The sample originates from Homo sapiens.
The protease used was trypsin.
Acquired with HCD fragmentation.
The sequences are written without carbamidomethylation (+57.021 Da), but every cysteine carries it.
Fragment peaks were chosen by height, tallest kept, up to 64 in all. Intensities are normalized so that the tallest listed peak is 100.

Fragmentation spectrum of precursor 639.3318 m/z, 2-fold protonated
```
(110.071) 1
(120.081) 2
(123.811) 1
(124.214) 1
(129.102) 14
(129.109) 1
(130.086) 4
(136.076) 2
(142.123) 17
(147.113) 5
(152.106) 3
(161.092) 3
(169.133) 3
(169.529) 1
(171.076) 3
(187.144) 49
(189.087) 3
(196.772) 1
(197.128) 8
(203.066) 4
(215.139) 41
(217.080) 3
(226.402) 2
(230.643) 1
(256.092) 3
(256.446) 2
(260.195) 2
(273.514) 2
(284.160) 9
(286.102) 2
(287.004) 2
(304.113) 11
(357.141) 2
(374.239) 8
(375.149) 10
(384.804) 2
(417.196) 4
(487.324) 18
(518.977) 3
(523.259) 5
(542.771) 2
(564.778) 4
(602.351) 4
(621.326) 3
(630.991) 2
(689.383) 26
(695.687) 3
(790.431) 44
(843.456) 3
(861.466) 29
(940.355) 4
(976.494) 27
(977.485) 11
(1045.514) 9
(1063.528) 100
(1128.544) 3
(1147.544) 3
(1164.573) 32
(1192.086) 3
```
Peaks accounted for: 1063.528 is y10 | 187.144 is a2 | 790.431 is y7 | 215.139 is b2 | 1164.573 is y11 | 861.466 is y8 | 976.494 is y9 | 689.383 is y6 | 487.324 is y4 | 129.102 is y1-H2O | 304.113 is TSN(+0.98) internal | 375.149 is TSN(+0.98)A internal | 1045.514 is y10-H2O | 284.160 is b3-H2O | 374.239 is y3 | 197.128 is b2-H2O | 147.113 is y1 | 523.259 is y10-H2O^2+ | 602.351 is y5 | 417.196 is b4 | 203.066 is SN(+0.98) internal | 130.086 is y1-NH3 | 1147.544 is y11-NH3 | 161.092 is TS-CO internal | 843.456 is y8-H2O | 171.076 is TS-H2O internal | 189.087 is TS internal | 286.102 is TSN(+0.98)-H2O internal | 260.195 is y2
What it could be:
1. ITSN(+0.98)ATSDLNIK (0.99)
Mods: deamidation on N4 | Formula: C53H92N14O22 | Precursor mass error: -1.6 ppm | Intensity explained: 84% | Cleavages seen: 11 of 11 | Source protein: Beta-sarcoglycan (SGCB, Q16585) | Position in protein: 208-219